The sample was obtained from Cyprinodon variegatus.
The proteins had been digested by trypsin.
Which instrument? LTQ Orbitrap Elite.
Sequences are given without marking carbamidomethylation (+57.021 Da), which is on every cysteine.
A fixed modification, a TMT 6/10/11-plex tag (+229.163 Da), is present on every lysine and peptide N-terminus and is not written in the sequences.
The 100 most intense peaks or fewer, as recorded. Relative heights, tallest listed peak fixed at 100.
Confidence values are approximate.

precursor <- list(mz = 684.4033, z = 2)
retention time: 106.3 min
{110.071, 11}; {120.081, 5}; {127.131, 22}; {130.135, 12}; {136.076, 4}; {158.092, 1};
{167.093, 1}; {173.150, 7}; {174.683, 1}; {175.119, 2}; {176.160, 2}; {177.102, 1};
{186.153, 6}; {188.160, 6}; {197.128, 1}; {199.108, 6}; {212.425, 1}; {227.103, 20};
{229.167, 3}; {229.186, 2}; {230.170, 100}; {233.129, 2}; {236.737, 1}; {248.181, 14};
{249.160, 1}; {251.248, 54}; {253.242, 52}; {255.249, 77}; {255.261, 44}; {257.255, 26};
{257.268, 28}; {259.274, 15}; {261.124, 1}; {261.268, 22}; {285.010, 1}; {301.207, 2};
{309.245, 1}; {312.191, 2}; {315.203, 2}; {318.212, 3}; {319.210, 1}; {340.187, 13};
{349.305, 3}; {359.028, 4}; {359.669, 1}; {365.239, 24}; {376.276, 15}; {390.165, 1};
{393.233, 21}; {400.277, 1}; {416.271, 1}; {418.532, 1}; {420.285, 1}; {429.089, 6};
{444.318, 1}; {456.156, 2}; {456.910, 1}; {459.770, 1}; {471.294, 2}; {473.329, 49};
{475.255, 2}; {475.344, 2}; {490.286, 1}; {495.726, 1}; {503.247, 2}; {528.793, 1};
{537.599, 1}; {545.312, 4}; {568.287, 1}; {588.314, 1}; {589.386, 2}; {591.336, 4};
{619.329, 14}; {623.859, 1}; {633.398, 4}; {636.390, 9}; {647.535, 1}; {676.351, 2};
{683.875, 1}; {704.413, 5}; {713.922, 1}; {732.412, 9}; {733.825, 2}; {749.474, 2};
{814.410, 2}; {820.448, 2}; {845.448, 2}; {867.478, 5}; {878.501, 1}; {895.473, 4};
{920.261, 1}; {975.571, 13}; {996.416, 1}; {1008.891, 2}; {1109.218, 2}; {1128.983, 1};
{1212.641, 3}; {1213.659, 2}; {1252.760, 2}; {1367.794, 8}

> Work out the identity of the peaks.
376.276 -> y(1); 473.329 -> y(2); 636.390 -> y(3); 749.474 -> y(4); 975.571 -> y(6); 393.233 -> b(1); 490.286 -> b(2); 619.329 -> b(3); 732.412 -> b(4); 895.473 -> b(5); 365.239 -> a(1); 591.336 -> a(3); 704.413 -> a(4); 867.478 -> a(5); 1367.794 -> precursor; 340.187 -> internal PEL; 503.247 -> internal PELY; 136.076 -> imm(Y); 230.170 -> tag ion; 127.131 -> reporter ion; 130.135 -> reporter ion

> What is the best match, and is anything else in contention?
YPELYPK
ID confidence: 99%

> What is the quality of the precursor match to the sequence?
Expected m/z 684.4024; deviation +1.3 ppm.

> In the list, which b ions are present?
b1, b2, b3, b4 and b5.